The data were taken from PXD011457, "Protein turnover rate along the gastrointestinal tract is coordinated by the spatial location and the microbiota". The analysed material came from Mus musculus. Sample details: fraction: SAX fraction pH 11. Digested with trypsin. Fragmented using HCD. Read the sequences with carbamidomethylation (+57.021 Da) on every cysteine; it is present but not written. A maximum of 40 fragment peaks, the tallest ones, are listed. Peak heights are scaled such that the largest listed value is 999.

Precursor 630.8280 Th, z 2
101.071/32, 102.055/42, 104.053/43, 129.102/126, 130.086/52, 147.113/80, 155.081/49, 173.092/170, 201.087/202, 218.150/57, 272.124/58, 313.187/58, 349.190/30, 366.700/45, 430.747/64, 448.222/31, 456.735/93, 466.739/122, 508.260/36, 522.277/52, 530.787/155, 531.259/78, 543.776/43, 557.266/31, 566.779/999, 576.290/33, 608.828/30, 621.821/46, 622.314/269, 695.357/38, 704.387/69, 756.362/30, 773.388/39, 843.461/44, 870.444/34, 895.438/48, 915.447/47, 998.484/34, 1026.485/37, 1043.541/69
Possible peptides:
* AEAERAQRMAK (confidence 0.99)
PTMs: none
Calculated mass: 1259.6405 Da
Precursor mass error: +0.8 ppm
Matched intensity: 53%
Cleavages seen: 8 of 10
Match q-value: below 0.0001
Measured neutral mass: 1259.641 Da
Stretches of unproven order: A1-E2, A6-Q7
Interpreted peaks:
m/z 101.071: imm(Q)
m/z 102.055: imm(E)
m/z 104.053: imm(M)
m/z 129.102: y1-H2O
m/z 130.086: y1-NH3
m/z 147.113: y1
m/z 173.092: a2
m/z 201.087: b2
m/z 218.150: y2
m/z 272.124: b3
m/z 349.190: y3
m/z 430.747: y7++
m/z 448.222: b8-NH3++
m/z 456.735: b8++
m/z 522.277: y9-NH3++
m/z 530.787: y9++
m/z 557.266: b5
m/z 621.821: parent-H2O++
m/z 622.314: parent-NH3++
m/z 704.387: y6
m/z 756.362: b7
m/z 843.461: y7-NH3
m/z 895.438: b8-NH3
m/z 1026.485: b9-NH3
m/z 1043.541: y9-NH3